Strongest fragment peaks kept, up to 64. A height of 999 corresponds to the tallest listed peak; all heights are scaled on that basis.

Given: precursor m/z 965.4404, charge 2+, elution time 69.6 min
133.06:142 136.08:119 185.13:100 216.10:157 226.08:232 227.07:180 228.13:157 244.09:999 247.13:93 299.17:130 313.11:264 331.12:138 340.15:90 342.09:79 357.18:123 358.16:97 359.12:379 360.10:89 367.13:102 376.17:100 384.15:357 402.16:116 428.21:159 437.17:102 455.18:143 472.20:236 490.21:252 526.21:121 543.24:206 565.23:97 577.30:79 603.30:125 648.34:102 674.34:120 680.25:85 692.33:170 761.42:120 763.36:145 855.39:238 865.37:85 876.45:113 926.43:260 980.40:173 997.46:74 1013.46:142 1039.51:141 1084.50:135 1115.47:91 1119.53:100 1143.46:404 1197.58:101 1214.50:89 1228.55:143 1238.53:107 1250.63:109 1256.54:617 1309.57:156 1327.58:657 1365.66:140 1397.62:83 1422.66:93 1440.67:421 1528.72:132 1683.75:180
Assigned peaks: 247.13 y2 | 376.17 y3 | 490.21 y4 | 603.30 y5 | 674.34 y6 | 1250.63 y11 | 1365.66 y12 | 1528.72 y13 | 244.09 b2 | 331.12 b3 | 402.16 b4 | 565.23 b5 | 680.25 b6 | 865.37 b8 | 980.40 b9 | 1143.46 b10 | 1256.54 b11 | 1327.58 b12 | 1440.67 b13 | 1683.75 b15 | 358.16 y3-H2O | 472.20 y4-H2O | 226.08 b2-H2O | 227.07 b2-NH3 | 313.11 b3-H2O | 384.15 b4-H2O | 1238.53 b11-H2O | 1309.57 b12-H2O | 1422.66 b13-H2O | 216.10 a2 | 1115.47 a10 | 1228.55 a11 | 185.13 int. IA | 228.13 int. LN | 299.17 int. ALN | 357.18 int. LNE | 359.12 int. NED | 428.21 int. ALNE | 437.17 int. SAYD | 136.08 imm(Y)
Likeliest peptide: DQSAYDGKDYIALNEDL (prob. 99%)
PTMs: none | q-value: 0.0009 | Protein: HLA class I histocompatibility antigen, C alpha chain (HLA-C, P10321) | Residues: 138-154 | Stretches of unproven order: D1-Q2, G7-K8, D16-L17

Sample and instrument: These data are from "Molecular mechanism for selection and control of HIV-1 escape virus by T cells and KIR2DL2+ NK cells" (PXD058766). The study covers Homo sapiens and Human immunodeficiency virus 1. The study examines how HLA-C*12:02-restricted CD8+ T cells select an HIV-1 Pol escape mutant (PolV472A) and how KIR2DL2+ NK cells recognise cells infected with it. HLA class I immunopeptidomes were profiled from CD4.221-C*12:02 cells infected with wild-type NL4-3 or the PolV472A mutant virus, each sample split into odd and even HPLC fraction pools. Conditions of this sample: strain: CD4.221-C*12:02; material: B lymphoblastoid cells; treatment: HIV-1 NL4-3 PolV472A infection; genotype: virus Pol V472A mutant; time: 3 days post infection; extract: HLA class I peptides (W6/32 immunoprecipitation); fraction: even fraction pool. Data were acquired on peptides that had not been treated with a protease. Which instrument? Q Exactive HF.